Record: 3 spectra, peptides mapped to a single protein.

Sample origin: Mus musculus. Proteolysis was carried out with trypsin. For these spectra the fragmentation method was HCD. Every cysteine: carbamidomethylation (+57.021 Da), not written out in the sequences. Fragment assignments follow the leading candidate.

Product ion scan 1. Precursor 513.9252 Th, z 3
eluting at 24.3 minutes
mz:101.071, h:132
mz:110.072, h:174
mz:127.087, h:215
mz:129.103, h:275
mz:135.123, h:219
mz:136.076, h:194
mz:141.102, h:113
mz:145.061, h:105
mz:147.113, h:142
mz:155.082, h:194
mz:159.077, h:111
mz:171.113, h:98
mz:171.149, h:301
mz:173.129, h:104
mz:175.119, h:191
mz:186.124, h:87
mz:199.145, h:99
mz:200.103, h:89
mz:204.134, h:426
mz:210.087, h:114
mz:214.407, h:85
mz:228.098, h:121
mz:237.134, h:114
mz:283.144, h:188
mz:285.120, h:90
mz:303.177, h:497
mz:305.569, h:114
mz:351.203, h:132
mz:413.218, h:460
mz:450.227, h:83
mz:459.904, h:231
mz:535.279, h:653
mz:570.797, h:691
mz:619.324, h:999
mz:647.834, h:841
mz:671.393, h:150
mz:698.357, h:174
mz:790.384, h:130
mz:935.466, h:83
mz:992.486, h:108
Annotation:
  127.087 internal GP-CO
  145.061 b(2)
  155.082 internal GP
  159.077 internal TG
  171.113 internal GI
  175.119 y(1)
  228.098 b(3)-H2O
  285.120 b(4)-H2O
  303.177 y(3)
  450.227 y(9)++
  535.279 y(11)++
  570.797 y(12)++
  619.324 y(13)++
  647.834 y(14)++
  698.357 y(15)++
Proposed peptide: GSTGPAGIRGPNGDAGR
Est. probability: 99%

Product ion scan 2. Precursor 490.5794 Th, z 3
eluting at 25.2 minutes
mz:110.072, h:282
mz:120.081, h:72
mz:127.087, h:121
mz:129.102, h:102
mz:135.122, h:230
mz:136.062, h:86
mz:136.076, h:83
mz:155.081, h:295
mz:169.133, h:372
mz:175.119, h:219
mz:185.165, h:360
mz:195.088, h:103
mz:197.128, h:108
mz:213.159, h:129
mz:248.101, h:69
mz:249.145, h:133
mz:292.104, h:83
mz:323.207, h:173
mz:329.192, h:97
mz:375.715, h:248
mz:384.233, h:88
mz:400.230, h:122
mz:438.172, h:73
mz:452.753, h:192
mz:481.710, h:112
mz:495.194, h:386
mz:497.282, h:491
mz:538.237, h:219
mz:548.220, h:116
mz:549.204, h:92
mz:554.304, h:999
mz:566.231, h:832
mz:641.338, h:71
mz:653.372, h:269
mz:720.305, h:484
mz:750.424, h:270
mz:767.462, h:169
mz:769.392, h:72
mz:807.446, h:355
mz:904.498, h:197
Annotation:
  110.072 immonium H
  127.087 internal PG-CO
  155.081 internal PG
  169.133 internal PV-CO
  175.119 y(1)
  195.088 b(2)
  197.128 internal PV
  248.101 b(5)++
  249.145 y(5)++
  292.104 b(3)-H2O
  329.192 y(3)
  375.715 y(8)++
  400.230 y(4)
  438.172 b(4)
  452.753 y(10)++
  495.194 b(5)
  497.282 y(5)
  538.237 a(6)
  548.220 b(6)-H2O
  549.204 b(6)-NH3
  554.304 y(6)
  566.231 b(6)
  653.372 y(7)
  720.305 b(8)
  750.424 y(8)
  807.446 y(9)
  904.498 y(10)
Proposed peptide: HGDQGAPGPVGPAGPR
Est. probability: 99%

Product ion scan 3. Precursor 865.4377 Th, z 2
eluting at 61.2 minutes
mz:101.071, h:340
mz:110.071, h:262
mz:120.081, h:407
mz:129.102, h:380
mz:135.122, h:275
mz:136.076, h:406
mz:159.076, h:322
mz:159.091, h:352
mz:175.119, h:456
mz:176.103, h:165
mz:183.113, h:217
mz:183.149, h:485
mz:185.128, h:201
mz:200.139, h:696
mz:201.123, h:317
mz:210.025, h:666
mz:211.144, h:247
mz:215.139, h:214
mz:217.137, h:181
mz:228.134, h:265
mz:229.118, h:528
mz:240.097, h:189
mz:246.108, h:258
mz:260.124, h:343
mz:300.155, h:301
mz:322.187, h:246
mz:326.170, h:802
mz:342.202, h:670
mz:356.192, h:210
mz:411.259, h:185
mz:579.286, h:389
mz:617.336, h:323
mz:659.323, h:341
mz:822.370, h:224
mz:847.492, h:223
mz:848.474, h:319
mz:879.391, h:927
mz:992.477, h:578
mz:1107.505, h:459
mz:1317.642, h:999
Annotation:
  101.071 immonium Q
  120.081 immonium F
  175.119 y(1)
  183.149 internal PL-CO
  185.128 internal IA
  201.123 a(2)
  211.144 internal PL
  228.134 internal IGG
  229.118 b(2)
  300.155 internal DIA
  322.187 y(2)
  326.170 internal PLD
  342.202 b(3)
  579.286 y(4)
  659.323 y(12)++
  822.370 y(7)
  879.391 y(8)
  992.477 y(9)
  1107.505 y(10)
  1317.642 y(12)
Proposed peptide: LDIAPLDIGGADQEFR
Est. probability: 99%

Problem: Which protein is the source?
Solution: Collagen alpha-2(I) chain (Col1a2, Q01149).

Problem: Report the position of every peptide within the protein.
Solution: GSTGPAGIRGPNGDAGR (430-446), HGDQGAPGPVGPAGPR (1044-1059), LDIAPLDIGGADQEFR (1348-1363).

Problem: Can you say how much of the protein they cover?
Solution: The protein has 1372 residues and they cover 49 of them (4%).